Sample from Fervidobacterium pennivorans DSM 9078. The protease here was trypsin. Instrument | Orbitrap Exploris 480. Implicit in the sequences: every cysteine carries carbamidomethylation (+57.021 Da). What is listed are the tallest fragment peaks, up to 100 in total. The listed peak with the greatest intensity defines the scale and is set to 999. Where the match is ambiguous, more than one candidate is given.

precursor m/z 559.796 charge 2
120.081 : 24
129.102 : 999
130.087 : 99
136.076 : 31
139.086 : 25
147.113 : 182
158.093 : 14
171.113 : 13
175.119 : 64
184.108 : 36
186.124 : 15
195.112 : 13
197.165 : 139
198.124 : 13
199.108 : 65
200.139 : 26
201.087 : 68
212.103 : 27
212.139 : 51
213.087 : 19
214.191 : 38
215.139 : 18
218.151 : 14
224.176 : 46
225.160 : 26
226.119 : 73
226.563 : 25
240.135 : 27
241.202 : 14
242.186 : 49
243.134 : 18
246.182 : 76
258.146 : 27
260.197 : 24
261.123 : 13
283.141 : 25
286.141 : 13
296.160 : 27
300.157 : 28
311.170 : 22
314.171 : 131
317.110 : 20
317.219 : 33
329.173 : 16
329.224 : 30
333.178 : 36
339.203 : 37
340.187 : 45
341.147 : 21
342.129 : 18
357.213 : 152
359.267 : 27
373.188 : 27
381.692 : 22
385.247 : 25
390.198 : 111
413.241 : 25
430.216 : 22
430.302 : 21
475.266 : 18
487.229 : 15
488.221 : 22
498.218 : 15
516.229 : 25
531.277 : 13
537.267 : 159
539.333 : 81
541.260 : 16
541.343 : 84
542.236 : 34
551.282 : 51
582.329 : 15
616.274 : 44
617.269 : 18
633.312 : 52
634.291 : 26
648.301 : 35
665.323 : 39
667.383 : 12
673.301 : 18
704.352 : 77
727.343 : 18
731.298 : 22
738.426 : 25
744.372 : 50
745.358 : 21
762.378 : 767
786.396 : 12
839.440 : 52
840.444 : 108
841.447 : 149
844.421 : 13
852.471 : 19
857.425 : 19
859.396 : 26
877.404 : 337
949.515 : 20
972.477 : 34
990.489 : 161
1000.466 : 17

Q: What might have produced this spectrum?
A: KIDPQFGGEK
Assignment confidence: confident

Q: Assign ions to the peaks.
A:
129.102  y1-H2O
762.378  y7
877.404  y8
147.113  y1
990.489  y9
537.267  y5
357.213  b3
390.198  y4
130.087  y1-NH3
226.119  internal-PQ
551.282  precursor-NH3++
744.372  y7-H2O
242.186  b2
224.176  b2-H2O
340.187  b3-NH3
616.274  internal-PQFGGE
665.323  y6
214.191  a2
339.203  b3-H2O
333.178  y3
648.301  y6-NH3
972.477  b9
373.188  internal-PQF
258.146  y2-H2O
859.396  y8-H2O
225.160  b2-NH3
120.081  F immonium
381.692  y7++
341.147  internal-DPQ
745.358  y7-NH3
213.087  internal-DP
582.329  b5
487.229  internal-PQFGG
198.124  internal-PQ-CO

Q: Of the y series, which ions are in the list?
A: y1, y3, y4, y5, y6, y7, y8 and y9.